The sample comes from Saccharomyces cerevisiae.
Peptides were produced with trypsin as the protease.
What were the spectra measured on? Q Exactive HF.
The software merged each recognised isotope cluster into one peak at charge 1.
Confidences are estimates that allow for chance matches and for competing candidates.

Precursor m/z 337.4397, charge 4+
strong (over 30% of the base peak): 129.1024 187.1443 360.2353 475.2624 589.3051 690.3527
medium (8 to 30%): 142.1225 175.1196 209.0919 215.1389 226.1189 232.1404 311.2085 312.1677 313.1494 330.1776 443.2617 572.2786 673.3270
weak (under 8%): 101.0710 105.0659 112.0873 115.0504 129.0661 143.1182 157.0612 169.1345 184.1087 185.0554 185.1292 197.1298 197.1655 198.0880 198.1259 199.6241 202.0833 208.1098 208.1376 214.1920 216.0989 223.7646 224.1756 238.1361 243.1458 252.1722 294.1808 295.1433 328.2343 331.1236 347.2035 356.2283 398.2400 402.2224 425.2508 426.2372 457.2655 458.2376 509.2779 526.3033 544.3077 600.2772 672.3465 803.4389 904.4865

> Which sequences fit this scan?
SNKITITNDKGR
P(correct): 0.99
Also possible: n/a

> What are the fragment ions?
ion	m/z
y6	690.35
int IT-CO	187.14
y3	360.24
y5	589.31
y4	475.26
y2	232.14
int IT	215.14
y5-NH3	572.28
b3-NH3	313.15
b3	330.18
b4	443.26
y1	175.12
y6-NH3	673.33
b3-H2O	312.17
int TN	216.10
y7	803.44
b2	202.08
b4-H2O	425.25
int NK	243.15
y7^2+	402.22
b5	544.31
b4-NH3	426.24
int IT-H2O	197.13
y4-NH3	458.24
y4^2+	238.14
b5-H2O	526.30
int TN-H2O	198.09
int TND	331.12
y8	904.49
y6-H2O	672.35
int NKI	356.23
b2-NH3	185.06
R-NH3 immonium	112.09

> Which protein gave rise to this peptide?
Heat shock protein SSA1 (SSA1, P10591), residues 495 to 506 (not unique: other genes encoding it, 3).

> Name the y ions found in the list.
y1, y2, y3, y4, y5, y6, y7 and y8.